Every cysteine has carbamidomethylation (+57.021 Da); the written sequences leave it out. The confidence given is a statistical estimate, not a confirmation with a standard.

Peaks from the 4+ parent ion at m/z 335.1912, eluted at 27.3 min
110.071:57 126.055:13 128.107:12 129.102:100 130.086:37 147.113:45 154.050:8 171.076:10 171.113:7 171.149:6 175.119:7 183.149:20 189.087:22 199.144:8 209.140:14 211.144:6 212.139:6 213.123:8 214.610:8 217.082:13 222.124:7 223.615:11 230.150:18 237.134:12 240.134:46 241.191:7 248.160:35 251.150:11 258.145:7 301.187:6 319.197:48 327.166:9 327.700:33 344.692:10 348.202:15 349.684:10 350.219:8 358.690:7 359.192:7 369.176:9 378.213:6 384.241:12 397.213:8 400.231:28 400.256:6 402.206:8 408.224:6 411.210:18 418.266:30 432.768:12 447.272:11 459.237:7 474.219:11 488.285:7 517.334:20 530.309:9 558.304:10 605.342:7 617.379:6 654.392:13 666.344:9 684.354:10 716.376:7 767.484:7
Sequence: SEKEPLHVVATK
Conf.: 0.99
Theoretical neutral mass: 1336.7351 Da | Precursor mass error: +0.5 ppm | Intensity explained: 76% | Bonds covered: 9 of 11 | Protein match: Protein THEMIS (THEMIS, Q8N1K5)
Fragment matches: 147.113 -> y1 | 248.160 -> y2 | 319.197 -> y3 | 418.266 -> y4 | 517.334 -> y5 | 654.392 -> y6 | 327.700 -> y6^2+ | 384.241 -> y7^2+ | 432.768 -> y8^2+ | 217.082 -> b2 | 474.219 -> b4 | 684.354 -> b6 | 411.210 -> b7^2+ | 129.102 -> y1-18 | 130.086 -> y1-17 | 230.150 -> y2-18 | 301.187 -> y3-18 | 400.256 -> y4-18 | 488.285 -> y9-18^2+ | 327.166 -> b3-18 | 666.344 -> b6-18 | 402.206 -> b7-18^2+ | 189.087 -> a2 | 171.113 -> internal-VA | 171.149 -> internal-VV-28 | 183.149 -> internal-PL-28 | 199.144 -> internal-VV | 209.140 -> internal-HV-28 | 211.144 -> internal-PL | 237.134 -> internal-HV | 240.134 -> internal-EK-18 | 251.150 -> internal-LH | 258.145 -> internal-EK | 348.202 -> internal-PLH | 350.219 -> internal-LHV | 447.272 -> internal-PLHV | 617.379 -> internal-PLHVVA | 110.071 -> imm(H)

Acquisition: Organism: Homo sapiens. The sample: clinical group: histologically normal; time: adult; material: CD8+ T cells; extract: SDS-PAGE gel protein fractionation; method: gel fractionation, LTQ Orbitrap Elite; fraction: 11. Digestion protease: trypsin. Fragmentation = HCD.